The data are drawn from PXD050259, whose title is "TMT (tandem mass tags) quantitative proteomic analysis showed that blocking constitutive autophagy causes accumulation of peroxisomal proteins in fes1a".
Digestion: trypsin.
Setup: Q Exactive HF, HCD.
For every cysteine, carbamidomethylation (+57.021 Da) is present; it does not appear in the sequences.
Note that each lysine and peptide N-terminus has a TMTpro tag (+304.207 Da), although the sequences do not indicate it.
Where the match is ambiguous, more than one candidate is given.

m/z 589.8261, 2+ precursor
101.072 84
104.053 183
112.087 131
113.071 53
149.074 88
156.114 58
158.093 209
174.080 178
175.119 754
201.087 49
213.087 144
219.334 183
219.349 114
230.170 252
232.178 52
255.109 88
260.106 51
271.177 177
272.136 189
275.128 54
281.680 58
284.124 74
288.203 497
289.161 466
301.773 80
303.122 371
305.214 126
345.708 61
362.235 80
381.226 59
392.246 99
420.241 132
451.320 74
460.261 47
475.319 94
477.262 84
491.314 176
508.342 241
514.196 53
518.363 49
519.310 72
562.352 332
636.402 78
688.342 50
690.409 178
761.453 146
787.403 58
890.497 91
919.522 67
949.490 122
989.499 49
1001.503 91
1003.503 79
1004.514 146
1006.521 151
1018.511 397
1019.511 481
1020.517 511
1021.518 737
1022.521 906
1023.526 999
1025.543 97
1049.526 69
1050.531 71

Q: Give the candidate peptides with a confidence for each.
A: SVAQAENR
Reliability: confident, 99%

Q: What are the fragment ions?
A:
- 101.072: Imm-Q
- 112.087: Imm-R-NH3
- 158.093: y1-NH3
- 175.119: y1
- 272.136: y2-NH3
- 289.161: y2
- 305.214: cleaved tag
- 392.246: b1
- 491.314: b2
- 562.352: b3
- 688.342: y6
- 690.409: b4
- 761.453: b5
- 787.403: y7
- 890.497: b6

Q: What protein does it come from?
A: (thale cress) hypothetical protein (AT9943_LOCUS170, A0A7G2DS10), residues 1164 to 1171 (not unique: other genes encoding it, 3).

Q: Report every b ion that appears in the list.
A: b1, b2, b3, b4, b5 and b6.

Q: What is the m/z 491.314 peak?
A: The ion at m/z 491.314 is b2, corresponding to the first 2 residues (SV), charge 1+.

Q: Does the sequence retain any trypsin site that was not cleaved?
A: None present.